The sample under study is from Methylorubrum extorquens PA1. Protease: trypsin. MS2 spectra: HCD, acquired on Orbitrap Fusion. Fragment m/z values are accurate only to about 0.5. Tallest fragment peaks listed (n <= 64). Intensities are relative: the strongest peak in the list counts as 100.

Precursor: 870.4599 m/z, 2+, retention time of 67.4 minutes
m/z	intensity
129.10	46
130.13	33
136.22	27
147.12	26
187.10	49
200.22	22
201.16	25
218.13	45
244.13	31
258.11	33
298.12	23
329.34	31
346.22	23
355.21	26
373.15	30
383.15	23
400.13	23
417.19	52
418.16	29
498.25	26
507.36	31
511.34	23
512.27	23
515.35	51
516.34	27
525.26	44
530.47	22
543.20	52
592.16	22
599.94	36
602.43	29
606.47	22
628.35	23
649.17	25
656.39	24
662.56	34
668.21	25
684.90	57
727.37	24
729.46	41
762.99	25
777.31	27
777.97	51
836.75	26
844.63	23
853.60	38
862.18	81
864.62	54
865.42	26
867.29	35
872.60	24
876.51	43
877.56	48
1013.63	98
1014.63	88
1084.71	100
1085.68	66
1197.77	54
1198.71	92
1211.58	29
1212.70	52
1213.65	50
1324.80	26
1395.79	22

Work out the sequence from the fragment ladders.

Precursor: m/z 870.4599; charge: 2+; neutral mass: 1738.905 Da.

For the y series, read from the C-terminus and start from water plus a proton (19.018):
y1 147.12: +128.10 = K/Q
y2 218.13: +71.01 = A
y3 346.22: +128.09 = K/Q
y4 417.19: +70.97 = A
y5 530.47: +113.28 = L/I
y7 729.46: +198.99 = a gap that fits A + K/Q (order open)
y8 876.51: +147.05 = F
y9 1013.63: +137.12 = H
y10 1084.71: +71.08 = A
y11 1197.77: +113.06 = L/I
Last y ion to whole peptide (MH+): 542.14 = an unread stretch

b series, N-terminal end first, starting from the mass of a proton (1.007):
b(n) 187.10: +186.09 = a gap that fits W, or A + D, or E + G, or S + V (order open)
b(n) 244.13: +57.03 = G
b(n) 373.15: +129.02 = E
b(n) 543.20: +170.05 = a gap that fits A + V, or G + L/I (order open)
b(n) 656.39: +113.19 = L/I
b(n) 727.37: +70.98 = A
b(n) 864.62: +137.25 = H

Reading, N- to C-terminus: <gap 186.09>GE<gap 170.05>LAHF<gap 198.99>LA(K/Q)A(K/Q) (unresolved stretches are given as masses). I and L are not distinguished.

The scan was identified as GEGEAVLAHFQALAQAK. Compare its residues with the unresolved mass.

GE accounts for the 186.09 gap (calc. 186.064).
AV accounts for the 170.05 gap (calc. 170.106).
QA accounts for the 198.99 gap (calc. 199.096).
The peptide's calculated mass is 1738.900 Da.

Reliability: 0.99
Peak assignments: 147.12 y1 +K, 218.13 y2 +A, 346.22 y3 +Q, 417.19 y4 +A, 530.47 y5 +L, 729.46 y7 +QA, 876.51 y8 +F, 1013.63 y9 +H, 507.36 y9++, 1084.71 y10 +A, 1197.77 y11 +L, 649.17 y12++ +V, 777.31 y15++ +GEA, 187.10 b2 +GE, 244.13 b3 +G, 373.15 b4 +E, 543.20 b6 +AV, 656.39 b7 +L, 727.37 b8 +A, 864.62 b9 +H, 662.56 b13++, 129.10 y1-H2O, 200.22 y2-H2O, 201.16 y2-NH3, 400.13 y4-NH3, 355.21 b4-H2O, 525.26 b6-H2O, 628.35 a7, 865.42 b9 isotope, 1085.68 y10 isotope